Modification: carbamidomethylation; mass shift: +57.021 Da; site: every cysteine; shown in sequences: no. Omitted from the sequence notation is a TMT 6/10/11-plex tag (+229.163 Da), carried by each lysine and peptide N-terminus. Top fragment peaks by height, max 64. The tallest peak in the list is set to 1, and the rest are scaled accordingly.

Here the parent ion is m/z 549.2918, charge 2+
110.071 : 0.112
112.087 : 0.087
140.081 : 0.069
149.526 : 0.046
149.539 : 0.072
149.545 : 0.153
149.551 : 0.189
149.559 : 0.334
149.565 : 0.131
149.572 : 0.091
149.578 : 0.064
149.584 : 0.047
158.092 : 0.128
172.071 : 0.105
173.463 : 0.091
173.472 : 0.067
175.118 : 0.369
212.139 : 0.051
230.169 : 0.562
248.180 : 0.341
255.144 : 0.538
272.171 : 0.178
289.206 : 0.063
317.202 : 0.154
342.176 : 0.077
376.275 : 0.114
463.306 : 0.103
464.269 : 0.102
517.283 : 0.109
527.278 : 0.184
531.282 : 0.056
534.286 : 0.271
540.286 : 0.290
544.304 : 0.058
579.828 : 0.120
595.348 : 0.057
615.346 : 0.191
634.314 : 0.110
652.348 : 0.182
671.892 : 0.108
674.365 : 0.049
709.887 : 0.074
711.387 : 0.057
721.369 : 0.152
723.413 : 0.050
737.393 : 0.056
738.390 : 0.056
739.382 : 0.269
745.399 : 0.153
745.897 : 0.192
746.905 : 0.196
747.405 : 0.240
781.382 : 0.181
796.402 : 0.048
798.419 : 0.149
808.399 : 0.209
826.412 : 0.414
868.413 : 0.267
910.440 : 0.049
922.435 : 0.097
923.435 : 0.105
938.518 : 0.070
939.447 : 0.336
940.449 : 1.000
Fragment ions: 112.09 (imm. R-NH3), 158.09 (y1-NH3), 175.12 (y1), 230.17 (whole tag), 255.14 (y2-NH3), 272.17 (y2), 289.21 (a1), 317.20 (b1), 342.18 (y3-NH3), 464.27 (b2), 540.29 (precursor-H2O^2), 634.31 (y6), 652.35 (b4), 711.39 (a5), 721.37 (b5-H2O), 739.38 (b5), 781.38 (y7), 798.42 (a6), 808.40 (b6-H2O), 826.41 (b6)
First choice: SFSTSSPR (firm)
PTMs: only the fixed ones; Formula: C44[13C]4H77N12[15N]O16; Calculated mass: 1096.5716 Da; Bond coverage: 6 of 7; Residues whose order the peaks leave open: S3-T4

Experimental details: Organism of origin: Thermochaetoides thermophila. Conditions of this sample: strain: CGMCC 3.17990; material: mycelium; medium: CCM medium; time: 3 days growth; temperature: 30, 50 and 55 °C mixed in one TMT set; fraction: 17. Enzyme: trypsin. MS2 spectra: HCD, acquired on Q Exactive Plus.